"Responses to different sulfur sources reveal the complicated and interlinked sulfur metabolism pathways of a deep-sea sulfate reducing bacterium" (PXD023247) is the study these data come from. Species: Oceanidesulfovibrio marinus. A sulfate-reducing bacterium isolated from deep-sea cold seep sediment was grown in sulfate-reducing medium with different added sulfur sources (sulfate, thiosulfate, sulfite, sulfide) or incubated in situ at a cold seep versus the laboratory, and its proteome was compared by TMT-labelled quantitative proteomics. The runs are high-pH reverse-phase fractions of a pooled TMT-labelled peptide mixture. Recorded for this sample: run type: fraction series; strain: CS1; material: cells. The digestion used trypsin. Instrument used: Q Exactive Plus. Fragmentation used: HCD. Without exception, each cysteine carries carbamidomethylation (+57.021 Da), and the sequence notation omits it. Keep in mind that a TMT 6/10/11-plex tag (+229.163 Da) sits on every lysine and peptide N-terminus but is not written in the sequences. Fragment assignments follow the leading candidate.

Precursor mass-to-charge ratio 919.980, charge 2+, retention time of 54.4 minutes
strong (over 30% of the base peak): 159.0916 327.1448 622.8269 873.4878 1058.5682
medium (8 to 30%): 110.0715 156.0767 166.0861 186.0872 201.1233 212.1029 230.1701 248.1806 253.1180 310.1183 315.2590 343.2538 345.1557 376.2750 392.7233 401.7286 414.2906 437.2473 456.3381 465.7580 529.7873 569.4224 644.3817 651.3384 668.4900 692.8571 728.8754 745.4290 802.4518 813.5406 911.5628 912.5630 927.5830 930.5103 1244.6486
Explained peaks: 166.0861 = y1 +F, 253.1180 = y2 +S, 343.2538 = b1 +L, 414.2906 = b2 +A, 644.3817 = b4 +TE, 745.4290 = b5 +T, 802.4518 = b6 +G, 873.4878 = b7 +A, 930.5103 = b8 +G, 1058.5682 = b9 +Q, 1244.6486 = b10 +W, 315.2590 = a1, 186.0872 = internal GQ, 201.1233 = internal LS, 327.1448 = internal WGT-H2O, 345.1557 = internal WGT, 159.0916 = imm. W, 230.1701 = intact tag
Best match: LATETGAGQWGTALSF (confidence 0.99)
PTMs: only the fixed ones
Chemical formula: C80[13C]4H128N19[15N]O26
Matched intensity: 61%
Cleavages seen: 11 of 15
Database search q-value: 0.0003
From protein: Tryptophan synthase beta chain (trpB, A0ABX6NIE9)
Protein positions: 130-145
Cleavage: one end was not made by the enzyme